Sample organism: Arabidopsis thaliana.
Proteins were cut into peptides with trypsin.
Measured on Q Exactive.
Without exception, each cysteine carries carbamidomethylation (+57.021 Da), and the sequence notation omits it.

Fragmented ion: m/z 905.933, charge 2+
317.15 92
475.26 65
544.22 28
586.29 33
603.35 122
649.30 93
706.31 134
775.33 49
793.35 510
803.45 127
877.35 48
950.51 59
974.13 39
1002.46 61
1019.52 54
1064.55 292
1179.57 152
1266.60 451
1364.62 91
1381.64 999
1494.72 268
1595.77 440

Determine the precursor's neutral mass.
Result 1809.851 Da; calc: (m/z − 1.00728) × 2.

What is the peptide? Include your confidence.
SQTIDSDNFTVQNSVR (prob. 0.99)

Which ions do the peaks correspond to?
m/z 1381.64: y12
m/z 1266.60: y11
m/z 1595.77: y14
m/z 1064.55: y9
m/z 1494.72: y13
m/z 1179.57: y10
m/z 803.45: y7
m/z 317.15: b3
m/z 1364.62: y12-NH3
m/z 475.26: y4
m/z 950.51: y8
m/z 586.29: y5-NH3

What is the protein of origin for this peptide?
Probable plastid-lipid-associated protein 2, chloroplastic (PAP2, O49629), residues 166 to 181 (shared; other genes: 3).